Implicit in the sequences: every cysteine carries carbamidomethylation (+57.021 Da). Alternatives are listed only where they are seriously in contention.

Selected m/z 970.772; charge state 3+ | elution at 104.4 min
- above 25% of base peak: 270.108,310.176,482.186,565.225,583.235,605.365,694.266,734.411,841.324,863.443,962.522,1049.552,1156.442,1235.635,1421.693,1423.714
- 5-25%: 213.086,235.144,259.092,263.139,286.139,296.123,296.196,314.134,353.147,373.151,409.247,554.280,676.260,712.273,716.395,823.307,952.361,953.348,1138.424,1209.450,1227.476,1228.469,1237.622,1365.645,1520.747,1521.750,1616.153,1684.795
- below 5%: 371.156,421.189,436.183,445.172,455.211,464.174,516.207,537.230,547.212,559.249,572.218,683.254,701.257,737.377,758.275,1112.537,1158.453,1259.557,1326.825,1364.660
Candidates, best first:
* (pyro)-ETGPDTEEEWAYVGEWSVEEPVVYK, fair
Observed mass: 2909.294 Da
Explained peaks: 310.176 is y2 | 409.247 is y3 | 605.365 is y5 | 734.411 is y6 | 863.443 is y7 | 962.522 is y8 | 1049.552 is y9 | 1235.635 is y10 | 1364.660 is y11 | 1421.693 is y12 | 1520.747 is y13 | 213.086 is b2 | 270.108 is b3 | 482.186 is b5 | 583.235 is b6 | 712.273 is b7 | 841.324 is b8 | 1156.442 is b10 | 1227.476 is b11 | 716.395 is y6-H2O | 464.174 is b5-H2O | 565.225 is b6-H2O | 694.266 is b7-H2O | 823.307 is b8-H2O | 952.361 is b9-H2O | 1138.424 is b10-H2O | 1209.450 is b11-H2O | 235.144 is internal YV-CO | 259.092 is internal EE | 263.139 is internal YV | 286.139 is internal VGE | 296.123 is internal PDT-H2O | 296.196 is internal PVV | 314.134 is internal PDT | 371.156 is internal TGPD | 373.151 is internal GEW | 421.189 is internal WAY | 445.172 is internal EEW | 455.211 is internal VEEP | 516.207 is internal EEWA | 572.218 is internal PDTEE | 701.257 is internal PDTEEE | 1228.469 is b11 M+1 | 1521.750 is y13 M+1

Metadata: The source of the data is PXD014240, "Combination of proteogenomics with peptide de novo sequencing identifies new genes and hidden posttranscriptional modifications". The sample comes from Sordaria macrospora. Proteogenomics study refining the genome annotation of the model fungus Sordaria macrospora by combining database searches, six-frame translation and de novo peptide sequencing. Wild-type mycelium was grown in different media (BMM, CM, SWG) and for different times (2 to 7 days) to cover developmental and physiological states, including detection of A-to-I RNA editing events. Experimental condition: strain: R19027 (wild type); genotype: wild type; genome: PRJNA391581; material: mycelium; time: 7 days; medium: BMM liquid medium; method: trypsin digestion, pH 8. Digestion of the proteins employed trypsin.